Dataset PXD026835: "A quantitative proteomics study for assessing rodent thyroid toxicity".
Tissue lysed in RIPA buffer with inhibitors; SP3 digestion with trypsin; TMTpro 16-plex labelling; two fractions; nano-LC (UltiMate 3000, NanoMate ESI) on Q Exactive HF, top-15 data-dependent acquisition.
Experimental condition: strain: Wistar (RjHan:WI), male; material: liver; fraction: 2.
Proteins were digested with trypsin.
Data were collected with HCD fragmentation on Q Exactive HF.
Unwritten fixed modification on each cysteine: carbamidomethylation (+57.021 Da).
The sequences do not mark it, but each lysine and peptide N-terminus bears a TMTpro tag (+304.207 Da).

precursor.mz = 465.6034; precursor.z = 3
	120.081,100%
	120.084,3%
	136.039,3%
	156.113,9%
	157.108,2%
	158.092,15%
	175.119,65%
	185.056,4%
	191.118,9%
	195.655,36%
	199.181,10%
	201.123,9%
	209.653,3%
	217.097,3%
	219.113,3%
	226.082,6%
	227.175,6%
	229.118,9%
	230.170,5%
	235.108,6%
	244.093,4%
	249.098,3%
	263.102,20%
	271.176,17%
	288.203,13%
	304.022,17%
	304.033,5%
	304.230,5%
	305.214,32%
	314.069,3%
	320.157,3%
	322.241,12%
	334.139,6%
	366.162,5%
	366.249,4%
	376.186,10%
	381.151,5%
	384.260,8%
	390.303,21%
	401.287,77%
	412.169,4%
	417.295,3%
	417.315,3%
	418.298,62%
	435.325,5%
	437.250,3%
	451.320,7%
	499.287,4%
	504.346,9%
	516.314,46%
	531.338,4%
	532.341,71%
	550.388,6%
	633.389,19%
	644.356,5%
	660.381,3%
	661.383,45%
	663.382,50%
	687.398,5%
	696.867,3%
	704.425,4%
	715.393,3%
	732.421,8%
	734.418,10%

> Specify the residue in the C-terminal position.
Arginine (R)

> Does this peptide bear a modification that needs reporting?
No, none.

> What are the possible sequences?
#1 INEAFDLLR - firm, 99%

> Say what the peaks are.
Imm-F at 120.081; y3+ at 401.287; b2+ at 532.341; y1+ at 175.119; b1+ at 418.298; y5+ at 663.382; y4+ at 516.314; b3+ at 661.383; whole tag at 305.214; a1+ at 390.303; int(FD) at 263.102; a3+ at 633.389; y2-NH3+ at 271.176; y1-NH3+ at 158.092; y2+ at 288.203; int(LL-CO) at 199.181; int(FDL) at 376.186; y6+ at 734.418; a2+ at 504.346; int(AF-CO) at 191.118; int(DL-CO) at 201.123; int(DL) at 229.118; y3-NH3+ at 384.260; b4+ at 732.421; int(LL) at 227.175; int(NE-H2O) at 226.082; int(FD-CO) at 235.108; int(AFD) at 334.139; b3-NH3+ at 644.356; a4+ at 704.425; y4-NH3+ at 499.287; int(NE) at 244.093; int(AF) at 219.113; b4-NH3+ at 715.393; y1-H2O+ at 157.108

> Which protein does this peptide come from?
Alcohol dehydrogenase 1 (Adh1, P06757), residues 357 to 365; it is shared, with other genes numbering 1.